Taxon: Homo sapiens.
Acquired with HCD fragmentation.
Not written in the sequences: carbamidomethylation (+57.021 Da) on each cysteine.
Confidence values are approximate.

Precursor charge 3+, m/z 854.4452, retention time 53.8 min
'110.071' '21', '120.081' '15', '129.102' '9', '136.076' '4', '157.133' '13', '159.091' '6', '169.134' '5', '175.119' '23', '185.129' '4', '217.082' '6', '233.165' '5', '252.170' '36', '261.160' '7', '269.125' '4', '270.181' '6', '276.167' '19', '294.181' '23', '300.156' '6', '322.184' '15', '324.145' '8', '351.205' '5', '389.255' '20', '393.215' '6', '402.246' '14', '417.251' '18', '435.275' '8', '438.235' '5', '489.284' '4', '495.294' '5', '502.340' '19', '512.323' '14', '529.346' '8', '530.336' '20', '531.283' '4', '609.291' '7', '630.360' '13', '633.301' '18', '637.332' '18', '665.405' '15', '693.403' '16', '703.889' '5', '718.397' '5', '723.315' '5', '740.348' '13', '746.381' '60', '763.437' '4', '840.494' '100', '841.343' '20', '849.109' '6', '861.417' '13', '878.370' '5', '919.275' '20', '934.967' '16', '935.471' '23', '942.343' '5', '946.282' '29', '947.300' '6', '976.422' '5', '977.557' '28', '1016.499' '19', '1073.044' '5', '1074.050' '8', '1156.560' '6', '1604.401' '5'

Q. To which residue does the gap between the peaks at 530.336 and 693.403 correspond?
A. Gap 163.067: tyrosine (Y), residue mass 163.063.

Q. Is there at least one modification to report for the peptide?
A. Modifications to report: none.

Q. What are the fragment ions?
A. 175.119 = y1 +R, 402.246 = y3 +VQ, 531.283 = y4 +E, 630.360 = y5 +V, 840.494 = y7 +PL, 977.557 = y8 +H, 489.284 = y8++, 934.967 = y16++, 1016.499 = y17++ +Y, 1073.044 = y18++ +L, 530.336 = b4, 693.403 = b5 +Y, 1156.560 = b9, 861.417 = b14++, 110.071 = immonium H, 120.081 = immonium F, 136.076 = immonium Y, 935.471 = y16++ M+1

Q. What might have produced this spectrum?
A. RLFLYSFNDNNSIHPLVEVQR [secure, 99%]

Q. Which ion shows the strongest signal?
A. m/z 840.494 is identified as y7, representing the last 7 residues (PLVEVQR), charge 1+.

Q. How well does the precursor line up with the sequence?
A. The error is -1.9 ppm, given a calculated m/z of 854.4468.

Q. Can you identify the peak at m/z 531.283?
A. The signal at m/z 531.283 corresponds to y4, namely the last 4 residues (EVQR), charge 1+.